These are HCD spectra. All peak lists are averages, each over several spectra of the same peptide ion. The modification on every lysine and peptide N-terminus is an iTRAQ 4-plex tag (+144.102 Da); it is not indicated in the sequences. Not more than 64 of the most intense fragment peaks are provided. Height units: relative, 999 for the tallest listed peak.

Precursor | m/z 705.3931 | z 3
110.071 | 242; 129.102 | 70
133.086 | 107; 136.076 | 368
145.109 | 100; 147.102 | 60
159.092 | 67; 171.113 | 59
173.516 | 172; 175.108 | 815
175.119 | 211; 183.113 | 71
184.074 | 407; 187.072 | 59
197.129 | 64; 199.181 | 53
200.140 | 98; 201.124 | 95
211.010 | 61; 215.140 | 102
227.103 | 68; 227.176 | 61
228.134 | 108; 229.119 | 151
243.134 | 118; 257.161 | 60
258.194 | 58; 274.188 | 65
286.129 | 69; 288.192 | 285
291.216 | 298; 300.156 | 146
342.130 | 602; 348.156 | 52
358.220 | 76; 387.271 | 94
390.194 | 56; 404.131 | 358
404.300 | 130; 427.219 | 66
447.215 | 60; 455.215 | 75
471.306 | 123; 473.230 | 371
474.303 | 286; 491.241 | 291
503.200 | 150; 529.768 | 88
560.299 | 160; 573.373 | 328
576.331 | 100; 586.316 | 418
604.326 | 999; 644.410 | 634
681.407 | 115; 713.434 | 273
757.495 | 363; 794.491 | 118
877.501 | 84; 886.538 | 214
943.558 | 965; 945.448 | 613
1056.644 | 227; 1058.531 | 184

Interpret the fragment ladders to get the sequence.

From precursor m/z 705.3931 and charge 3+, the neutral mass comes to 2113.157 Da.

The y ladder begins at 19.018 (water plus a proton) and is read from the C-terminus:
y1 175.119: +156.101 = R
y2 274.188: +99.069 = V
y3 387.271: +113.083 = L/I
y4 474.303: +87.032 = S
y5 573.373: +99.070 = V
y6 644.410: +71.037 = A
y7 757.495: +113.085 = L/I
y8 886.538: +129.043 = E
y9 943.558: +57.020 = G
y10 1056.644: +113.086 = L/I
Delta mass, final y ion to intact peptide (MH+): 1057.52 = an open gap

Beginning at a proton (1.007), read the b ions from the N-terminus:
b2 390.194: +389.187 = a gap that could be M + N, after taking off the terminal +144.10
b3 491.241: +101.047 = T
b4 604.326: +113.085 = L/I
b 945.448: +341.122 = an open gap
b 1058.531: +113.083 = L/I

Together the steps give {389.187}TL{341.122}LLGELAVSLVR, with each open stretch written as its mass. Each L may be isoleucine.

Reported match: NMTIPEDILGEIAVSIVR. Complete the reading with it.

389.187: (+144.10)-NM, 389.185 by calculation
341.122: PED, 341.122 by calculation
Calculated mass 2113.157 Da; observed 2113.157 Da.

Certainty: 99%
Fragment annotation: 175.119 y1 | 274.188 y2 | 387.271 y3 | 474.303 y4 | 573.373 y5 | 644.410 y6 | 757.495 y7 | 886.538 y8 | 943.558 y9 | 1056.644 y10 | 390.194 b2 | 491.241 b3 | 604.326 b4 | 945.448 b7 | 1058.531 b8 | 257.161 y2-17 | 473.230 b3-18 | 586.316 b4-18 | 576.331 a4 | 171.113 internal LG | 183.113 internal SI-18 | 187.072 internal GE | 197.129 internal TI-18 | 199.181 internal IL-28 | 201.124 internal SI | 215.140 internal TI | 227.103 internal PE | 227.176 internal IL | 229.119 internal DI | 243.134 internal EI | 300.156 internal LGE | 342.130 internal PED | 455.215 internal IPED | 145.109 whole tag